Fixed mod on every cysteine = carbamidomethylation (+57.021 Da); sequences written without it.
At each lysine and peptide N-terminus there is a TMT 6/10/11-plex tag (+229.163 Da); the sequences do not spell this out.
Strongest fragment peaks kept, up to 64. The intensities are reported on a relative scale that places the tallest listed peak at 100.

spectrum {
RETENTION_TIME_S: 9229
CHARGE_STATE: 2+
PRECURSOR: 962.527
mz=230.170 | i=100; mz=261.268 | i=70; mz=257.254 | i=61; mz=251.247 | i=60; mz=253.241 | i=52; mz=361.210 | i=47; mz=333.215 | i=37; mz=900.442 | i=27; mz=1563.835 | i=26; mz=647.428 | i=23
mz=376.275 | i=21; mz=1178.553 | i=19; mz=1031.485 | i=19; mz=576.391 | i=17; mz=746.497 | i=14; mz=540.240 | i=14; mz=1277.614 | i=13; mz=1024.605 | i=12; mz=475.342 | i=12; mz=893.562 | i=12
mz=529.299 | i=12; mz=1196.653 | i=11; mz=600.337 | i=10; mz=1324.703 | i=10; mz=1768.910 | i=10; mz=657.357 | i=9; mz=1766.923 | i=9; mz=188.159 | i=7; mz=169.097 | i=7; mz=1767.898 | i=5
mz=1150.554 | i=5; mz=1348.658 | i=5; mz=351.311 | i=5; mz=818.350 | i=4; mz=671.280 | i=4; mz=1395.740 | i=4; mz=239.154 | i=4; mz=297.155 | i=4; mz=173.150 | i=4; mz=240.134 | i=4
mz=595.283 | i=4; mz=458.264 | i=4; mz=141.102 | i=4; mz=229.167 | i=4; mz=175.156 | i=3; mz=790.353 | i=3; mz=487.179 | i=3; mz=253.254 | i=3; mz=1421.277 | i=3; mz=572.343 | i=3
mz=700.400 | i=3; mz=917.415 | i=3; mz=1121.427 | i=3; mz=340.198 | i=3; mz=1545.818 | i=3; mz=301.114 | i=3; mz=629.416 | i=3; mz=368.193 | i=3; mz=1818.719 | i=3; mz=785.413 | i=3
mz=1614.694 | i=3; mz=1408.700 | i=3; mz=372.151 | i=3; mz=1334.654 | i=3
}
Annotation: 376.275: y1 +K, 475.342: y2 +V, 576.391: y3 +T, 647.428: y4 +A, 746.497: y5 +V, 893.562: y6 +F, 1024.605: y7 +M, 1196.653: y9 +GD, 1324.703: y11 +GA, 1395.740: y12 +A, 1563.835: y14 +PA, 361.210: b1 +M, 458.264: b2 +P, 529.299: b3 +A, 600.337: b4 +A, 657.357: b5 +G, 785.413: b7 +AG, 900.442: b8 +D, 1031.485: b9 +M, 1178.553: b10 +F, 1277.614: b11 +V, 1348.658: b12 +A, 629.416: y4-H2O, 1545.818: y14-H2O, 333.215: a1, 572.343: a4, 1150.554: a10, 141.102: internal PA-CO, 169.097: internal PA, 240.134: internal PAA, 297.155: internal PAAG, 301.114: internal GAGD, 368.193: internal PAAGA, 230.170: cleaved tag
Hits:
* MPAAGAGDMFVATVK, 99%
Modified residues: only the fixed ones | Theoretical neutral mass: 1923.0364 Da | Bonds covered: 14 of 14 | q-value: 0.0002 | Source protein: Large ribosomal subunit protein uL14 (AM593_04477, A0A3R5Q2L8) | Precursor neutral mass: 1923.039 Da | Order taken from the database: none

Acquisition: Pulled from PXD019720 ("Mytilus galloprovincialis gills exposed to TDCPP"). The sample under study is from Mytilus galloprovincialis. Recorded for this sample: run type: fraction series; material: gills; mixed conditions: control, solvent control (acetone) and TDCPP 10 µg/L at 7 and 28 days; extract: high pH reversed-phase peptide fraction; fraction: fraction 7. Protein cleavage by trypsin. Note that the instrument was LTQ Orbitrap Elite.